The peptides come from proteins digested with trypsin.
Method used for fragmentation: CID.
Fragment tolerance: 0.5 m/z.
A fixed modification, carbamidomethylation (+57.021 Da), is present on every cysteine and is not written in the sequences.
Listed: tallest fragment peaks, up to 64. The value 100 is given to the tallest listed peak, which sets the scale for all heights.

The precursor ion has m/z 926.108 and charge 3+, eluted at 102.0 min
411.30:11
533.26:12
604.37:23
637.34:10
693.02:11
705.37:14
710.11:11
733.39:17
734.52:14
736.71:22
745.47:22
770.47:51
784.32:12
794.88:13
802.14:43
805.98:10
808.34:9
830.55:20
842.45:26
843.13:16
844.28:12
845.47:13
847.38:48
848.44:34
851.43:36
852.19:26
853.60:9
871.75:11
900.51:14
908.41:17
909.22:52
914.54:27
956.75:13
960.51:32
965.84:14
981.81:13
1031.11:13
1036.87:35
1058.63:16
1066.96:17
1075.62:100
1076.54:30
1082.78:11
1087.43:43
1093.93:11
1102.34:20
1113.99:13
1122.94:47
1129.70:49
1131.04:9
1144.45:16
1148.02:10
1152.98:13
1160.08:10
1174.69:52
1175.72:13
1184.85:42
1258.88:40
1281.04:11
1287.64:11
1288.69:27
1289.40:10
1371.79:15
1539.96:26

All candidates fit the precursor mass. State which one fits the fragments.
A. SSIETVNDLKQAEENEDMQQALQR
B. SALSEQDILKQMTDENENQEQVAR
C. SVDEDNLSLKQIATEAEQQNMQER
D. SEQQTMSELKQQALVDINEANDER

Option D.

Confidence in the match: 0.99
Peak assignments: 1075.62: y9+, 909.22: b16++, 1174.69: y10+, 847.38: y7+, 1122.94: b20++, 802.14: b14++, 1087.43: b19++, 851.43: b15++, 1036.87: y18++, 960.51: y8+, 1076.54: y9+ isotope, 604.37: y5+, 745.47: b13++, 1102.34: y19++, 733.39: y6+, 705.37: b6+, 965.84: b17++, 1175.72: y10+ isotope, 956.75: b17-H2O++, 1152.98: y20++, 533.26: y4+, 710.11: b12++, 1287.64: y11+, 1281.04: y22++, 808.34: y14++